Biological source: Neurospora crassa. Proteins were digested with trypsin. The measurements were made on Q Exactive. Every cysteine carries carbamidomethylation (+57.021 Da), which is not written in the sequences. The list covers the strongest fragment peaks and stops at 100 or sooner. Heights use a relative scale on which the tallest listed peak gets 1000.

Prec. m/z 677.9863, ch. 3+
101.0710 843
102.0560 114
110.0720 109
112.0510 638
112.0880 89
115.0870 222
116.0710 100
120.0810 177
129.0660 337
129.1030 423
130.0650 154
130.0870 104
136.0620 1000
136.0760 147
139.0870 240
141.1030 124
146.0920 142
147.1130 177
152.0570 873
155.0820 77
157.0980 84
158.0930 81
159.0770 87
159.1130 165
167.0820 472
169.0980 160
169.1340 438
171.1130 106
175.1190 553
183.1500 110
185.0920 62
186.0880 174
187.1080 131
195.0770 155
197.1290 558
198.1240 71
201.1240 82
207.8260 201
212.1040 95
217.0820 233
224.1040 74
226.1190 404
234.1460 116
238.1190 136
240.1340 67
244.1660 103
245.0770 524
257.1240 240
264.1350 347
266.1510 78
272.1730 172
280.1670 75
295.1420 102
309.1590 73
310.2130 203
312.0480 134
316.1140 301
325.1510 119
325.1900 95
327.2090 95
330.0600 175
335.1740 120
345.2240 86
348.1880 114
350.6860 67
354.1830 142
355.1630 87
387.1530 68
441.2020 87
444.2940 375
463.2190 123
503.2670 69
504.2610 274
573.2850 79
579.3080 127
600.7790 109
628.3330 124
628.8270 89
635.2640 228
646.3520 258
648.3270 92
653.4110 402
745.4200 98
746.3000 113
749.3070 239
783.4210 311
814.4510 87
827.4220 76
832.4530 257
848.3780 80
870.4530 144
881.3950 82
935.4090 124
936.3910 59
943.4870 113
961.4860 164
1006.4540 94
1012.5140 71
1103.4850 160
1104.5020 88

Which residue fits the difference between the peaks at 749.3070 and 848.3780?
Gap: 99.0710 | Match: valine (V) | Residue mass: 99.0684

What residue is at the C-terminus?
Lysine, symbol K.

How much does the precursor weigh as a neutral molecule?
Computed: 2030.937 Da. Method: (m/z − 1.00728) × 3.

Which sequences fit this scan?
{"AGQPVIVS[Phospho]PPASVNGDDNSK": 0.99}

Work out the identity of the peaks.
y1 (147.11), y2 (234.15), y3 (348.19), y4 (463.22), y6 (635.26), y7 (749.31), y8 (848.38), y9 (935.41), y10 (1006.45), y11 (1103.49), y12 2+ (600.78), b2 (129.07), b3 (257.12), b4 (354.18), y1-H2O (129.10), y1-NH3 (130.09), a2 (101.07)

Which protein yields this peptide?
DUF8035 domain-containing protein (NCU09502, Q7S1G9), residues 587 to 606.

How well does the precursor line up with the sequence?
Since the calculated m/z is 677.9843, the error works out to +3.0 ppm.

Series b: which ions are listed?
b2, b3 and b4.

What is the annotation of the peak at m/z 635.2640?
The ion y6 gives the peak at m/z 635.2640; it corresponds to the last 6 residues (GDDNSK), charge 1+.